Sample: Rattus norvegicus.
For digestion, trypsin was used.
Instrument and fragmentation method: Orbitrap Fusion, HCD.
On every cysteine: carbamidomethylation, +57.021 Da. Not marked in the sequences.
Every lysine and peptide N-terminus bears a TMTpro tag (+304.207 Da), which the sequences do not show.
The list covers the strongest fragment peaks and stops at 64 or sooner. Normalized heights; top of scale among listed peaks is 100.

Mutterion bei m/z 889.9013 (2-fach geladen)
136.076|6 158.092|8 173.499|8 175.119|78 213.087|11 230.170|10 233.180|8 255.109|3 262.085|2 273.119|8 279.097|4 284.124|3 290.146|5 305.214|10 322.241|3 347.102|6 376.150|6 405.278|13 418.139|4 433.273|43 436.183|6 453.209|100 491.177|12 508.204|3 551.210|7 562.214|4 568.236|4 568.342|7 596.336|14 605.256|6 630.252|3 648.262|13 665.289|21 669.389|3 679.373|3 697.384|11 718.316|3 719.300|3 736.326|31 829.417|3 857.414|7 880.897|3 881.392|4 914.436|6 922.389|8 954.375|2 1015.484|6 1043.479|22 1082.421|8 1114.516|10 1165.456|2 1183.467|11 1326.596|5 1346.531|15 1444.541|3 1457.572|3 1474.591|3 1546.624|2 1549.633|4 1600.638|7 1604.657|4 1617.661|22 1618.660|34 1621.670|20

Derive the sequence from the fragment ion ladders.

The precursor at m/z 889.9013 with charge 2+ has a neutral mass of 1777.788 Da.

y-ion ladder, read starting at the C-terminus, from H2O plus a proton (19.018):
y1 175.119: +156.101 = R
y2 290.146: +115.027 = D
y3 453.209: +163.063 = Y
y4 568.236: +115.027 = D
y5 665.289: +97.053 = P
y6 736.326: +71.037 = A
y 922.389: +186.063 = possibly W, or A + D, or E + G (order not shown)
y 1082.421: +160.032 = C(+57.02)
y 1183.467: +101.046 = T
y 1346.531: +163.064 = Y
Difference between MH+ and the last y ion: 432.26 = Q with the terminal +304.21

b ladder, starting at 1.007 for a proton, read from the N-terminus:
b1 433.273: +432.266 = Q with the terminal +304.21
b2 596.336: +163.063 = Y
b3 697.384: +101.048 = T
b4 857.414: +160.030 = C(+57.02)
b5 914.436: +57.022 = G
b6 1043.479: +129.043 = E
b7 1114.516: +71.037 = A
b9 1326.596: +212.080 = possibly D + P (order not shown)
From the last b ion to the whole peptide (MH+ - H2O): 434.19 = residues not identified by this step

The peptide in the match is QYTCGEAPDYDR, at 1777.790 Da by calculation.

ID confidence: 99%
Explained peaks: 175.119 (y1); 290.146 (y2); 453.209 (y3); 568.236 (y4); 665.289 (y5); 736.326 (y6); 922.389 (y8); 1082.421 (y9); 1183.467 (y10); 1346.531 (y11); 433.273 (b1); 596.336 (b2); 697.384 (b3); 857.414 (b4); 914.436 (b5); 1043.479 (b6); 1114.516 (b7); 1326.596 (b9); 158.092 (y1-NH3); 273.119 (y2-NH3); 436.183 (y3-NH3); 551.210 (y4-NH3); 648.262 (y5-NH3); 718.316 (y6-H2O); 719.300 (y6-NH3); 1165.456 (y10-H2O); 679.373 (b3-H2O); 405.278 (a1); 568.342 (a2); 669.389 (a3); 829.417 (a4); 1015.484 (a6); 880.897 (p-H2O++); 881.392 (p-NH3++); 213.087 (PD internal); 262.085 (TC internal); 279.097 (DY internal); 284.124 (APD internal); 347.102 (CGE internal); 376.150 (PDY internal); 418.139 (CGEA internal); 491.177 (PDYD internal); 136.076 (immonium Y); 305.214 (whole tag)